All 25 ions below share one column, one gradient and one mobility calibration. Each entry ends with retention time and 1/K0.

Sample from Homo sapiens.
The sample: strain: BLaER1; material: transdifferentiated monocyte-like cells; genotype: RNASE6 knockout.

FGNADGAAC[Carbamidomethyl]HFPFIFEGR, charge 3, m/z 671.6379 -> 1/K0 0.850, RT 76.4 min
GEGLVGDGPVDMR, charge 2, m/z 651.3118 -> 1/K0 0.929, RT 43.7 min
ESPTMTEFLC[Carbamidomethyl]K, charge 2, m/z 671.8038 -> 1/K0 0.941, RT 56.1 min
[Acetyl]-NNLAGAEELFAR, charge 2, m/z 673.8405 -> 1/K0 0.915, RT 73.0 min
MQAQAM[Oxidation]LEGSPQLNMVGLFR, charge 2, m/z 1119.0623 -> 1/K0 1.240, RT 82.2 min
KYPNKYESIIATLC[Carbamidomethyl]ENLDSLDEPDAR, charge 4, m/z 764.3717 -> 1/K0 0.926, RT 85.6 min
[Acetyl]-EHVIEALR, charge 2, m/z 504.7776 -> 1/K0 0.866, RT 35.7 min
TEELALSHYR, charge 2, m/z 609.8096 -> 1/K0 0.954, RT 24.4 min
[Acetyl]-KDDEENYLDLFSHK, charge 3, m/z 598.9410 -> 1/K0 0.834, RT 65.2 min
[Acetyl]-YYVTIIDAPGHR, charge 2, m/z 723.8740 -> 1/K0 1.028, RT 69.3 min
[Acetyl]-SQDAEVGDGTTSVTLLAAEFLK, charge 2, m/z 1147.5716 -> 1/K0 1.254, RT 93.2 min
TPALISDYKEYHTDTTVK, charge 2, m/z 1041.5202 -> 1/K0 1.245, RT 40.4 min
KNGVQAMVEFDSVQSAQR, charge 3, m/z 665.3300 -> 1/K0 0.846, RT 46.9 min
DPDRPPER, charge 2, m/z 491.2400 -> 1/K0 0.818, RT 4.6 min
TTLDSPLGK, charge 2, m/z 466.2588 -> 1/K0 0.807, RT 26.5 min
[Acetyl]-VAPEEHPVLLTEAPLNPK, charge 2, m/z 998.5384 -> 1/K0 1.197, RT 66.8 min
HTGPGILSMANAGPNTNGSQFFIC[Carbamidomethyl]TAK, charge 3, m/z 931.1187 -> 1/K0 0.996, RT 73.2 min
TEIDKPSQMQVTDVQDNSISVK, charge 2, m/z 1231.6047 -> 1/K0 1.277, RT 48.9 min
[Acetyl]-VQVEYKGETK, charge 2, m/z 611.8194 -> 1/K0 0.934, RT 21.6 min
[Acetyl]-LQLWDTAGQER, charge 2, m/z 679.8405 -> 1/K0 0.943, RT 70.1 min
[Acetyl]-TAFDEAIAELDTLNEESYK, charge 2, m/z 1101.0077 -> 1/K0 1.188, RT 89.8 min
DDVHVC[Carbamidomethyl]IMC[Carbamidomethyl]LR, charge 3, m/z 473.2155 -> 1/K0 0.766, RT 55.1 min
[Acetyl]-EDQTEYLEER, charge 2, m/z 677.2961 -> 1/K0 0.939, RT 33.7 min
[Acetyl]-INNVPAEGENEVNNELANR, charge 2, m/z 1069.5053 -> 1/K0 1.154, RT 60.8 min
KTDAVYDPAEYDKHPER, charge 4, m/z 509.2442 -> 1/K0 0.812, RT 17.1 min